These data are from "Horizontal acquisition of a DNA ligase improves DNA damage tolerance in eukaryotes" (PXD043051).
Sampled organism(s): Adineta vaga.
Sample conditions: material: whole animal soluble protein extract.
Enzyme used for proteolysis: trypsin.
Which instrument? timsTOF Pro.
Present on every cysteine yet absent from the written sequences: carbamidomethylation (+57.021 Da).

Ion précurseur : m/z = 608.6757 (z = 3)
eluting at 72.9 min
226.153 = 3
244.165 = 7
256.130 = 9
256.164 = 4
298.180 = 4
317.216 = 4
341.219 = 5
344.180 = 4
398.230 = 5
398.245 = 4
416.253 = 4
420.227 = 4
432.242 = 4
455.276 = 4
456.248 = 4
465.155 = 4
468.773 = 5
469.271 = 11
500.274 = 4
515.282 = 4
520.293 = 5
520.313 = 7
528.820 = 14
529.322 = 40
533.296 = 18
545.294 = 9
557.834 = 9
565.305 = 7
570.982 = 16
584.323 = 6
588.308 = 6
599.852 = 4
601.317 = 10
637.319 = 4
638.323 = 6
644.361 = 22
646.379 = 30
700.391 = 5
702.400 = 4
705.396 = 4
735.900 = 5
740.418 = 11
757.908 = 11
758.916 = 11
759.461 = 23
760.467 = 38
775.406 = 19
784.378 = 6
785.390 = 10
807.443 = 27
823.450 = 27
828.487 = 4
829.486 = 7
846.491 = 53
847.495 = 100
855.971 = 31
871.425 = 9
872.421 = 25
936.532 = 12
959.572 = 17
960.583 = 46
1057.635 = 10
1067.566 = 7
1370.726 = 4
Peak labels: 855.97: y_15^2; 807.44: y_14^2; 644.36: y_6; 775.41: y_7; 570.98: y_15^3; 936.53: b_8; 740.42: b_13^2; 757.91: y_13^2; 545.29: y_5; 244.17: y_2; 468.77: b_8^2; 416.25: y_4; 398.25: y_4-18; 226.15: y_2-18
Possible identities:
1. IPVIRPMELMVEATPK - 99%
Molecular formula: C82H142N20O22S2 | Monoisotopic mass: 1823.0049 Da | Precursor error: +0.2 ppm | Share of listed intensity explained: 22% | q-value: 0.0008 | Order taken from the database: I4-E8, P15-K16
Likely co-fragmented peptide: TGPLSLLTDAVK [z=2] - 256.13: b_3; 456.25: b_5; 533.30: y_5; 646.38: y_6; 759.46: y_7; 846.49: y_8; 959.57: y_9